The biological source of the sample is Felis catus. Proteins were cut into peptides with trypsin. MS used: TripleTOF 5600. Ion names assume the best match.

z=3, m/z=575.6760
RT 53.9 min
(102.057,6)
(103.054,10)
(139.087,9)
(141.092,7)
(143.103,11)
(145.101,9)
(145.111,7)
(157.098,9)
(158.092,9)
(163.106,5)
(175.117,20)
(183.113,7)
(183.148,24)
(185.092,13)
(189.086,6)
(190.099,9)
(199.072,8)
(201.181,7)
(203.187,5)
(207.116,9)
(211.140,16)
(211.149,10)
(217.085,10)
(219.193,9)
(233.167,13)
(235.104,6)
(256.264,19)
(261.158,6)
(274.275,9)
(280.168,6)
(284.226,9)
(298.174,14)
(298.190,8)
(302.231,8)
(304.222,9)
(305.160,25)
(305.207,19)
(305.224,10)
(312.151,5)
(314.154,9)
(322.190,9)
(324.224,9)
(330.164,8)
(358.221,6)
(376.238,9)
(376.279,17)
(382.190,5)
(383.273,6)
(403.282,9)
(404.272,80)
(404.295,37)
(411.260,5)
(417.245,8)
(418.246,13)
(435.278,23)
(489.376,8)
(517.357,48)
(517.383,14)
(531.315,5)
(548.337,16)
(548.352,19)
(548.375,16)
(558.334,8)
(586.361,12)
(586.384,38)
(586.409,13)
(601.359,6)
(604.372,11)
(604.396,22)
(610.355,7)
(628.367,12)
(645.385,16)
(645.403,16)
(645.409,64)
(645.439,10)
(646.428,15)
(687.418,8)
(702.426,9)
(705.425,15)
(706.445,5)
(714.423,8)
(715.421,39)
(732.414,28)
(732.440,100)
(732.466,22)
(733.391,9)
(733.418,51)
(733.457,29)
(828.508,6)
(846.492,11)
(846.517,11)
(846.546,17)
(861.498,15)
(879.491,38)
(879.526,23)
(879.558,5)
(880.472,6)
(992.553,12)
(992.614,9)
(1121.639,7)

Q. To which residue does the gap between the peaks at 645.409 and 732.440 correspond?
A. Difference 87.031, in line with serine (S) (residue mass 87.032).

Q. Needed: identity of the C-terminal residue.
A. Arginine, written R.

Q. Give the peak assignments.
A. {"175.117": "y1 +R", "322.190": "y2 +F", "435.278": "y3 +L", "548.352": "y4 +L", "645.409": "y5 +P", "732.440": "y6 +S", "879.526": "y7 +F", "1121.639": "y9 +EL", "517.357": "b2 +(itraq8)-VL", "604.396": "b3 +S", "846.517": "b5 +EL", "158.092": "y1-NH3", "305.160": "y2-NH3", "418.246": "y3-NH3", "714.423": "y6-H2O", "861.498": "y7-H2O", "586.384": "b3-H2O", "715.421": "b4-H2O", "828.508": "b5-H2O", "376.279": "a1", "489.376": "a2", "298.174": "int SPL", "330.164": "int LSE", "411.260": "int SPLL"}

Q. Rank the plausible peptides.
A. (itraq8)-VLSELFSPLLFR - 0.99

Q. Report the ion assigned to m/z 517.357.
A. The peak at m/z 517.357 comes from b2, that is, the first 2 residues (VL), charge 1+.

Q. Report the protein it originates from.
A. Phosphatidylinositol 3-kinase regulatory subunit alpha (PIK3R1, A0ABI8A8S9), residues 264 to 275.

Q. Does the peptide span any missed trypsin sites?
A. No missed sites.

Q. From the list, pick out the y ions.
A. y1, y2, y3, y4, y5, y6, y7 and y9.